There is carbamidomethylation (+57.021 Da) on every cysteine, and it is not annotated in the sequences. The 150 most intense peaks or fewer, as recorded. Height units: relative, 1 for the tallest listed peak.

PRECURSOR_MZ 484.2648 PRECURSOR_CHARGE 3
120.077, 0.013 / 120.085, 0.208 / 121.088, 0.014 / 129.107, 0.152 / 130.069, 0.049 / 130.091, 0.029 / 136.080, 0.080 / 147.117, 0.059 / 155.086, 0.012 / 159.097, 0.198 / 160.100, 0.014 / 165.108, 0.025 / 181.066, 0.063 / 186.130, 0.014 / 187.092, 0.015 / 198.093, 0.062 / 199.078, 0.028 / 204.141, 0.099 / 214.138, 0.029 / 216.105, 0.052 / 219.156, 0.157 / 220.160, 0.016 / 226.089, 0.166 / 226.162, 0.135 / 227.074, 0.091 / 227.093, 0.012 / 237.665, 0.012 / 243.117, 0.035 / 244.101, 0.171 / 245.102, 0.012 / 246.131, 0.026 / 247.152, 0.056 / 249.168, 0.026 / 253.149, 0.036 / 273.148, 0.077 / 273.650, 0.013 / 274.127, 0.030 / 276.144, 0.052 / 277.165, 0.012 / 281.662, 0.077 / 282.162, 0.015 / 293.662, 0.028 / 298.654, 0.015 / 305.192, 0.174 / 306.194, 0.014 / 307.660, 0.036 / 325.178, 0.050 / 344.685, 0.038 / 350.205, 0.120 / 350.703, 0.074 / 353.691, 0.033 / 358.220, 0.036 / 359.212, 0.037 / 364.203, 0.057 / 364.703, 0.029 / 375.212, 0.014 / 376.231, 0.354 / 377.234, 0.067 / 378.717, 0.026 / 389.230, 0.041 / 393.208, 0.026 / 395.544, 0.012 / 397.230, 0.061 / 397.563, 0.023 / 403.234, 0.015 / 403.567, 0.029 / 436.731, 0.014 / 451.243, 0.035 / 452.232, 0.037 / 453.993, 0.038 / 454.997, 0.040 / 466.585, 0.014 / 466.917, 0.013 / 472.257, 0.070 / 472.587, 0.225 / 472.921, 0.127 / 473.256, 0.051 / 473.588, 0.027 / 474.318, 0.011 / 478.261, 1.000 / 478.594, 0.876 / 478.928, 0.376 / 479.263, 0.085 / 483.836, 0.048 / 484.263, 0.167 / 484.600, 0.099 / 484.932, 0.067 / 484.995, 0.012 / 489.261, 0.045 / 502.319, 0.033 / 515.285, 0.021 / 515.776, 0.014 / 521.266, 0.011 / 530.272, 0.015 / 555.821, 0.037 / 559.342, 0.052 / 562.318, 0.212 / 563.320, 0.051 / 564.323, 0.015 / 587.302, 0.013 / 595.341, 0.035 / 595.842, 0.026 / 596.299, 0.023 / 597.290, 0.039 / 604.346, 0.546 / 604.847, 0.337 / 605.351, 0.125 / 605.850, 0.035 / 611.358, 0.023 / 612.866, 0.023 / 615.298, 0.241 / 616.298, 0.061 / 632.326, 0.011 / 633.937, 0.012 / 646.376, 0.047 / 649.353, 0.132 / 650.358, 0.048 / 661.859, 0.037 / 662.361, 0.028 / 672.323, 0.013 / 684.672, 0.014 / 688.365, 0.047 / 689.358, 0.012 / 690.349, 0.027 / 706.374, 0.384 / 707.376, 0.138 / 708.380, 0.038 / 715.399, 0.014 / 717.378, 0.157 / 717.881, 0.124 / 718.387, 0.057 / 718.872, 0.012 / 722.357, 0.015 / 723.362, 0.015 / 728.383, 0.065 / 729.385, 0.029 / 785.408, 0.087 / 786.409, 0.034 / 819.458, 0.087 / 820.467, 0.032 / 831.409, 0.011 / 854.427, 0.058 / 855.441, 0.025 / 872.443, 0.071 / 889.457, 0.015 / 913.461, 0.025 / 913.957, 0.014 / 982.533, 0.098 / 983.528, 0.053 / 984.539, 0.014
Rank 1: (carb)-LSPKYLGSWATGK
P(correct): 0.45
Competing matches: LSPKYLGSWATGK(carb) (prob. 0.10)
Too few site-determining ions to place the modification firmly.
Neutral mass: 1449.773 Da
Assigned peaks, taking the likeliest candidate:
* 393.208 = b7-NH3²⁺
* 436.731 = b8-NH3²⁺
* 478.261 = parent-H2O³⁺
* 478.594 = parent-H2O³⁺ isotope
* 478.928 = parent-H2O³⁺ 2nd isotope
* 479.263 = parent-H2O³⁺ 3rd isotope
* 484.263 = parent³⁺
* 484.600 = parent³⁺ isotope
* 484.932 = parent³⁺ 2nd isotope
* 785.408 = b7-NH3
* 786.409 = b7-NH3 isotope
* 872.443 = b8-NH3

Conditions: Sample origin: Homo sapiens. The technique used to fragment the peptides was HCD.